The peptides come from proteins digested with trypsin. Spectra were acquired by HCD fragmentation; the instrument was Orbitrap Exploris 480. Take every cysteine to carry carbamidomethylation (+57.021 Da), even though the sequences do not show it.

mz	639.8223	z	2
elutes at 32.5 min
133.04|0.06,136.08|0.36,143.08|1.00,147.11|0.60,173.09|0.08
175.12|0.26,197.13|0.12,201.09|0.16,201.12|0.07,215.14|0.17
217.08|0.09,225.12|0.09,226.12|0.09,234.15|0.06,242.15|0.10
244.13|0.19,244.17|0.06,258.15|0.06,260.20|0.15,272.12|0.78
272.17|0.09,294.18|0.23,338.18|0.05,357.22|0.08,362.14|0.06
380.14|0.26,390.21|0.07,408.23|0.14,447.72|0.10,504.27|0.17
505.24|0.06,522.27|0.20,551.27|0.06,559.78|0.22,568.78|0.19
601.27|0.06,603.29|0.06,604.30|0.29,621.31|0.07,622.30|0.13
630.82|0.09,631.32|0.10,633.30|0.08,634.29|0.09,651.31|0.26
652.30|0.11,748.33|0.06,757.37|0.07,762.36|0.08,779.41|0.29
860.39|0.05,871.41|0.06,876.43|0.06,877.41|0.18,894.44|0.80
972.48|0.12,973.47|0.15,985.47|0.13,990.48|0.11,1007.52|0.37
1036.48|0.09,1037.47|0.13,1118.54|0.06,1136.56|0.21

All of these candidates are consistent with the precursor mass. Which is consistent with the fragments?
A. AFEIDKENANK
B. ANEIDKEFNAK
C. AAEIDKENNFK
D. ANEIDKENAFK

C (AAEIDKENNFK).

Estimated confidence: very high, 99%
Fragment matches: b2+ 143.08, y7+ 894.44, b3+ 272.12, y1+ 147.11, y8+ 1007.52, y6+ 779.41, y10++ 604.30, y5+ 651.31, y2+ 294.18, y9-H2O++ 559.78, y9+ 1136.56, y4+ 522.27, y9++ 568.78, a3+ 244.13, y7-NH3+ 877.41, y8++ 504.27, int AE 201.09, y3+ 408.23, b9+ 985.47, y7++ 447.72, precursor-H2O++ isotope 631.32, y5-NH3+ 634.29, precursor-H2O++ 630.82, y5-H2O+ 633.30, int AE-CO 173.09, int IDK 357.22, y6++ 390.21, b7+ 757.37, y9-H2O+ 1118.54, b8+ 871.41, y7-H2O+ 876.43, y4-NH3+ 505.24, int KE 258.15